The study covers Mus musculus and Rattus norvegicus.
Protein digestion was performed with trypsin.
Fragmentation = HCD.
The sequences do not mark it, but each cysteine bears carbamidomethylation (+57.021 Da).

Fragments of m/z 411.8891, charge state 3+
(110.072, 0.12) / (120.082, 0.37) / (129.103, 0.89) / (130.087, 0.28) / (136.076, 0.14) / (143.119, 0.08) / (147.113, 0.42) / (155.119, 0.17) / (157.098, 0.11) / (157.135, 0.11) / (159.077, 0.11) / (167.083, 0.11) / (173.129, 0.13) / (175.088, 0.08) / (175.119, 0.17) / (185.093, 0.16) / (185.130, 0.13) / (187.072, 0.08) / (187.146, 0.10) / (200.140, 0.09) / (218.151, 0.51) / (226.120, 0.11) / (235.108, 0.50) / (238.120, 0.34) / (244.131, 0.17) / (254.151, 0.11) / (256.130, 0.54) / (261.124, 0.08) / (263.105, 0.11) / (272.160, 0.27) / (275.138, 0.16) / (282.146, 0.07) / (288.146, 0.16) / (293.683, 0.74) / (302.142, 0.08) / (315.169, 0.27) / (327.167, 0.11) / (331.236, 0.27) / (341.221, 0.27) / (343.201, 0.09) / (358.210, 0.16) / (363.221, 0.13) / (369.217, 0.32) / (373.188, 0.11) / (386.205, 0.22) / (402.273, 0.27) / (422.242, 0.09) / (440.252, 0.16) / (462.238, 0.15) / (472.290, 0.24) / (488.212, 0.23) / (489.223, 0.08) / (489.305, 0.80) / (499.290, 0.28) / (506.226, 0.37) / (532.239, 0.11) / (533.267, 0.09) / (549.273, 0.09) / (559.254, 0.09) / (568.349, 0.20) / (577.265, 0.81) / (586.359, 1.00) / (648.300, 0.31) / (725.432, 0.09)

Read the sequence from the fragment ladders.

The precursor is at m/z 411.8891, its charge is 3+, and its neutral mass is 1232.645 Da.

y series, reading in from the C-terminus, initial value water plus a proton (19.018):
y1 147.113: +128.095 = K
y2 218.151: +71.038 = A
y3 331.236: +113.085 = L/I
y4 402.273: +71.037 = A
y5 489.305: +87.032 = S
y6 586.359: +97.054 = P
The gap from the last y ion to the whole peptide (MH+) is 647.29, which corresponds to a stretch of undetermined residues

The b ions, taken from the N-terminus, build up from a proton (1.007):
b2 263.105: +262.098 = a gap, perhaps D + F, or M + M
b4 506.226: +243.121 = a gap, perhaps D + K, or R + S
b5 577.265: +71.039 = A
b6 648.300: +71.035 = A

These singly charged ions give only part of the sequence: {262.098}{243.121}AAPSALAK. L stands for leucine or isoleucine, which have the same mass.

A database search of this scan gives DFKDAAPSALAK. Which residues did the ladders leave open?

DF accounts for the 262.098 gap (calc. 262.095).
KD accounts for the 243.121 gap (calc. 243.122).
Peptide mass: 1232.640 Da (calculated).

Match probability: 0.99
Marked peaks:
y6	586.359
y1-18	129.103
b5	577.265
y5	489.305
y6^2	293.683
int(APS)	256.130
y2	218.151
a2	235.108
y1	147.113
imm(F)	120.082
b4	506.226
int(APS-18)	238.120
int(PSAL)	369.217
b6	648.300
y1-17	130.087
y4	402.273
y3	331.236
int(KDA)	315.169
int(SAL)	272.160
b4-18	488.212
int(KDAA)	386.205
y6-18	568.349
int(KD)	244.131
int(PSALA)	440.252
int(PS)	185.093
int(FKDA)	462.238
int(AL)	185.130
int(SA)	159.077
int(PS-28)	157.098
int(AL-28)	157.135
int(SAL-18)	254.151
b2	263.105
int(AAPS)	327.167
b3-18	373.188
int(PS-18)	167.083
int(SALA)	343.201
y2-18	200.140
b5-18	559.254
a5	549.273
int(DA)	187.072